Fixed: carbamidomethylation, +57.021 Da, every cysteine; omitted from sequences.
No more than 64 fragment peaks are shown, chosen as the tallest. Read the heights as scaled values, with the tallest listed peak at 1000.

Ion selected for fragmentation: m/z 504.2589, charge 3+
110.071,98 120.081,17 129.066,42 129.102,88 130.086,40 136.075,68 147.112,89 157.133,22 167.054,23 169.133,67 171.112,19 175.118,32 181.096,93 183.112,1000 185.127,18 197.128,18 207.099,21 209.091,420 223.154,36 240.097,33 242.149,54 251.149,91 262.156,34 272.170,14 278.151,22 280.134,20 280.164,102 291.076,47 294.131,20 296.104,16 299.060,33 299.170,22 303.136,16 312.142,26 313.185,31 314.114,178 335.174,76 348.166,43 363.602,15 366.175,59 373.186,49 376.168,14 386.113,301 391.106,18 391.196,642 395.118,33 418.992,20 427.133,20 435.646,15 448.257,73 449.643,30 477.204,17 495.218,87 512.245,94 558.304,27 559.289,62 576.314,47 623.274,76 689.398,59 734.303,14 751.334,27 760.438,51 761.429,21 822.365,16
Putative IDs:
1) HLDEQQAIQIGMK	0.99
Mods: none
Formula: C64H107N19O21S
Explained intensity: 26%
Backbone bonds with an ion: 11 of 12
Protein: Phosphomethylpyrimidine synthase (thiC, A0A0K2G9W3)
Residues: 608-620
Neutral mass: 1509.755 Da
Order not fixed by the main ion series: H1-L2
Peak annotations:
ion	m/z
imm(H)	110.071
y1-H2O	129.102
y1-NH3	130.086
y1	147.112
a2	223.154
b2	251.149
y2	278.151
int. QIG	299.170
b5-H2O 2+	303.136
b5 2+	312.142
int. QAI	313.185
y3	335.174
b3-H2O	348.166
b3	366.175
b6 2+	376.168
y4	448.257
b4-H2O	477.204
b4	495.218
y5-NH3	559.289
y5	576.314
b5	623.274
y6	689.398
b6-NH3	734.303
b6	751.334
y7	760.438
b7	822.365

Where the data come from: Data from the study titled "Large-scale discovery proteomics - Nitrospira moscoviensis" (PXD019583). organism=Nitrospira moscoviensis. The peptides come from proteins digested with trypsin. The mass spectrometer was Q Exactive.